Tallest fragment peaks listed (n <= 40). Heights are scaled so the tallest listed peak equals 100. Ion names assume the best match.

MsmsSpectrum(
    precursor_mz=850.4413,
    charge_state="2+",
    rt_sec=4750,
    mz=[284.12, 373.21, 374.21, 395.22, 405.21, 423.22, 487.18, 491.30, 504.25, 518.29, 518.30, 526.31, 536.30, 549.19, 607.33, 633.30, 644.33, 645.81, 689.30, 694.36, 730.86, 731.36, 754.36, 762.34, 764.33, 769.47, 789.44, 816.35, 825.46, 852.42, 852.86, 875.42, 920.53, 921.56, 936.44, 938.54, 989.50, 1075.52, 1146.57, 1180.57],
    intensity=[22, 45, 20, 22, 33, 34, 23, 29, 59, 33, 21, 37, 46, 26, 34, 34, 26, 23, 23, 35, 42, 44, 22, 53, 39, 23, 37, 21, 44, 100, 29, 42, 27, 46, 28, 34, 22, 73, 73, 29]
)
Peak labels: y3 +PTR (373.21) | y4 +M (504.25) | y5 +E (633.30) | y6 +E (762.34) | y7 +L (875.42) | y9 +SL (1075.52) | y10 +A (1146.57) | b8 (825.46) | b9 +L (938.54) | b4-H2O (423.22) | b5-H2O (536.30) | b6-H2O (607.33) | b7-H2O (694.36) | b9-H2O (920.53)
Candidates:
  EPLTLASLLEEMPTR - 90%
Formula: C74H126N18O25S
Monoisotopic mass: 1698.8862 Da
Error: -10.7 ppm
Share of listed intensity explained: 43%
Bond coverage: 7 of 14
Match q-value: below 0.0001
Observed mass: 1698.868 Da
Residues whose order the peaks leave open: E1-L5, S7-L8, P13-R15

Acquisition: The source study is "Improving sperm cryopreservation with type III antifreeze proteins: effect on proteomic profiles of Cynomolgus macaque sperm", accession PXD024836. Sample details: organism: Macaca fascicularis; material: sperm. Proteolysis: trypsin. Instrument | timsTOF Pro.